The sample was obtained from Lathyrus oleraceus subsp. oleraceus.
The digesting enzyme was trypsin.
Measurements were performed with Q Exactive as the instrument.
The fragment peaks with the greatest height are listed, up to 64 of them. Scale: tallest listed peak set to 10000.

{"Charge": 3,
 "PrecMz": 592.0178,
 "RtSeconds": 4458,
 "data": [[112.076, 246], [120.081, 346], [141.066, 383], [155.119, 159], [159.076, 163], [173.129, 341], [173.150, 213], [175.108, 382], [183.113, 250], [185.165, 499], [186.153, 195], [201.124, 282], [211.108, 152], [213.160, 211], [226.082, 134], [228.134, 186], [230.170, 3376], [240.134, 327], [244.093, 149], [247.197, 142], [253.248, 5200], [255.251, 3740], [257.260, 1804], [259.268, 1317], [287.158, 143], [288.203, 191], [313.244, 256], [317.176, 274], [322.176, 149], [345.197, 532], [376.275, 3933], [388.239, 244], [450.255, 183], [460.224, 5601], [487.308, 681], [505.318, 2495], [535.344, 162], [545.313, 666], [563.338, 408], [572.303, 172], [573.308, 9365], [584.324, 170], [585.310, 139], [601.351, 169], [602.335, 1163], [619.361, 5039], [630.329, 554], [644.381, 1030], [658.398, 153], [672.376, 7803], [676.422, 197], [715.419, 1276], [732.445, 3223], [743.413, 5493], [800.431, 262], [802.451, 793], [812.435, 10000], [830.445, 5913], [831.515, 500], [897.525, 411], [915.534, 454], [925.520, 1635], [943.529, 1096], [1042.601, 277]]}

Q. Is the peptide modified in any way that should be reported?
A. Yes. Modification list: a TMT 6/10/11-plex tag on the N-terminus and a TMT 6/10/11-plex tag on K12.

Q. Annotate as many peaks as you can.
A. y1 +K(+229.16) (376.275); y2 +E (505.318); y3 +N (619.361); y4 +L (732.445); y5 +V (831.515); b1 +(+229.16)-D (345.197); b2 +D (460.224); b3 +L (573.308); b4 +V (672.376); b5 +A (743.413); b6 +S (830.445); b7 +L (943.529); b8 +V (1042.601); y2-H2O (487.308); y3-H2O (601.351); y3-NH3 (602.335); b6-H2O (812.435); b7-H2O (925.520); a3 (545.313); a4 (644.381); a5 (715.419); a6 (802.451); a7 (915.534); int(AS-H2O) (141.066); int(AS) (159.076); int(SL-CO) (173.129); int(SL-H2O) (183.113); int(LV-CO) (185.165); int(SL) (201.124); int(LV) (213.160); int(NE-H2O) (226.082); int(LN) (228.134); int(NE) (244.093); tag ion (230.170)

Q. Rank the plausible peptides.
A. (+229.16)-DDLVASLVLNEK(+229.16), 99%

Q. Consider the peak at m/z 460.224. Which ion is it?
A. You are looking at b2 at m/z 460.224, which corresponds to the first 2 residues (DD), charge 1+.

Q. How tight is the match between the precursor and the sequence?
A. Expected m/z 592.0169; deviation +1.5 ppm.